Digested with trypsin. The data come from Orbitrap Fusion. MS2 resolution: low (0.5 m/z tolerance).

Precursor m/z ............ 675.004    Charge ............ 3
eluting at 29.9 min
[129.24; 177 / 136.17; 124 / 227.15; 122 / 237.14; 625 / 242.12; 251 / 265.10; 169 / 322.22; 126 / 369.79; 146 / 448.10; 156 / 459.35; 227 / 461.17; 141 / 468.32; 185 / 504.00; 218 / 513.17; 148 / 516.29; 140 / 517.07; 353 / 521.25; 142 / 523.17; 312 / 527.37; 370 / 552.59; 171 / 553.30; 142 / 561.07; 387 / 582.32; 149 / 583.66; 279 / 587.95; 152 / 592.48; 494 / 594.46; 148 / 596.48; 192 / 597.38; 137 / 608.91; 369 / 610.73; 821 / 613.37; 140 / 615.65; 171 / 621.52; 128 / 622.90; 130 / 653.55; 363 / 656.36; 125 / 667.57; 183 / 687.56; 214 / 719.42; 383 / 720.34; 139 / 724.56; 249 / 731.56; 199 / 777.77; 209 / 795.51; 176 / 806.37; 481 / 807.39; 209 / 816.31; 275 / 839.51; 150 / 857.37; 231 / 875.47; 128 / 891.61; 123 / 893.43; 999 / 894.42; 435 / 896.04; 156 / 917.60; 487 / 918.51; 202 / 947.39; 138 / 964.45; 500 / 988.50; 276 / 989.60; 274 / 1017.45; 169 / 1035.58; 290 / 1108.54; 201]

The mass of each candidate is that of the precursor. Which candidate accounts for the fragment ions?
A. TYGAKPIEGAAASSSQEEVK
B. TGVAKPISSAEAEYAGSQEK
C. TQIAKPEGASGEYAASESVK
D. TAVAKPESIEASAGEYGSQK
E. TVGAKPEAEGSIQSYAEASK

The answer is A. Matched b and y ions by option: 17 for A, 3 for B, 2 for C, 4 for D and 1 for E.

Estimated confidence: 0.99
Labelled peaks:
y6+ 719.42
y7+ 806.37
y8+ 893.43
y9+ 964.45
y10+ 1035.58
y12++ 582.32
b2+ 265.10
b3+ 322.22
b5+ 521.25
b7+ 731.56
b9+ 917.60
b9++ 459.35
b10+ 988.50
y9-NH3+ 947.39
y10-H2O+ 1017.45
b15-H2O++ 687.56
a2+ 237.14
immonium Y 136.17
y6+ isotope 720.34
y7+ isotope 807.39
y8+ isotope 894.42
b9+ isotope 918.51